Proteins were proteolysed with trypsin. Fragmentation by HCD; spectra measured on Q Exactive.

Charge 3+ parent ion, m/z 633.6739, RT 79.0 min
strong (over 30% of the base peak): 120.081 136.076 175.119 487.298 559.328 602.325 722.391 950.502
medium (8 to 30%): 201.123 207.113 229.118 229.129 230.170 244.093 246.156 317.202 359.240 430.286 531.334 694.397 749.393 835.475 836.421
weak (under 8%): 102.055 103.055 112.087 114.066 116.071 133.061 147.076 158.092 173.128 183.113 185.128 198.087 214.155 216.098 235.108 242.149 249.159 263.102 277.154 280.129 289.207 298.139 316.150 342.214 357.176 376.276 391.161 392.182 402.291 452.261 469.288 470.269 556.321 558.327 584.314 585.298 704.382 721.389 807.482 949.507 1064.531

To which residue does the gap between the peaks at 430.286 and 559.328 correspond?
A residue mass of 129.043, that of glutamate (E), matches the observed gap of 129.042.

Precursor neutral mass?
1898.000 Da, which is the difference m/z − 1.00728 multiplied by 3.

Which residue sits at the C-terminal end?
Arginine, symbol R.

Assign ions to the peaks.
175.119 y1 +R, 246.156 y2 +A, 359.240 y3 +I, 487.298 y4 +Q, 602.325 y5 +N[Deamidated], 749.393 y6 +F, 836.421 y7 +S, 949.507 y8 +L, 1064.531 y9 +D, 317.202 b1 +[TMT6plex]-S, 430.286 b2 +L, 559.328 b3 +E, 722.391 b4 +Y, 835.475 b5 +L, 950.502 b6 +D, 158.092 y1-NH3, 229.129 y2-NH3, 342.214 y3-NH3, 469.288 y4-H2O, 470.269 y4-NH3, 585.298 y5-NH3, 704.382 b4-H2O, 289.207 a1, 402.291 a2, 531.334 a3, 694.397 a4, 807.482 a5, 173.128 int LS-CO, 183.113 int LS-H2O, 185.128 int IA, 201.123 int LS, 207.113 int SF-CO, 214.155 int QI-CO, 216.098 int N[Deamidated]Q-CO, 229.118 int LD, 235.108 int SF, 242.149 int QI, 244.093 int N[Deamidated]Q, 249.159 int YL-CO, 263.102 int FN[Deamidated], 277.154 int YL, 298.139 int DLS-H2O, 316.150 int DLS, 357.176 int N[Deamidated]QI, 391.161 int FN[Deamidated]Q, 392.182 int YLD, 102.055 imm(E), 112.087 imm(R-NH3), 120.081 imm(F), 136.076 imm(Y), 230.170 intact tag

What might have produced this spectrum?
[TMT6plex]-SLEYLDLSFN[Deamidated]QIAR, probability 0.99